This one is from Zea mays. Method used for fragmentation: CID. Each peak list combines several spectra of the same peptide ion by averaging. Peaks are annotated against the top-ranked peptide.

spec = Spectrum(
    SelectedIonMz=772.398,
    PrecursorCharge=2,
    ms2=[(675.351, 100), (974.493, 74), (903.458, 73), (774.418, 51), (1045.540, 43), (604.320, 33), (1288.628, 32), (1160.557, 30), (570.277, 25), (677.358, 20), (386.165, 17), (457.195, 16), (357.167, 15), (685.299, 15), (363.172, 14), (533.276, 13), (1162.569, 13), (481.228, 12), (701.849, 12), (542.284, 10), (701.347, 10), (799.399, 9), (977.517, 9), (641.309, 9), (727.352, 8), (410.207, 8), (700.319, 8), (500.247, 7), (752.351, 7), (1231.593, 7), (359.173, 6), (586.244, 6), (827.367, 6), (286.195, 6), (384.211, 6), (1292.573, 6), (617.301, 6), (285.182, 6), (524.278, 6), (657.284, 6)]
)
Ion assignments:
- y7, 675.351
- y10, 974.493
- y9, 903.458
- y8, 774.418
- y11, 1045.540
- y6, 604.320
- y14, 1288.628
- y12, 1160.557
- b7, 570.277
- int IGAD, 357.167
- y3, 363.172
- y5, 533.276
- b6-H2O, 481.228
- y15++ isotope, 701.849
- a7, 542.284
- y15++, 701.347
- b8, 641.309
- b9-H2O, 752.351
- y13, 1231.593
- int AVMG, 359.173
- b5, 384.211
Peptide call: AAIGADAAEVAAAVMGR [very strong, 99%]
Molecular formula: C64H110N20O22S; Intensity explained: 77%; Bonds covered: 12 of 16; Order not shown by the fragments: A13-V14, M15-R17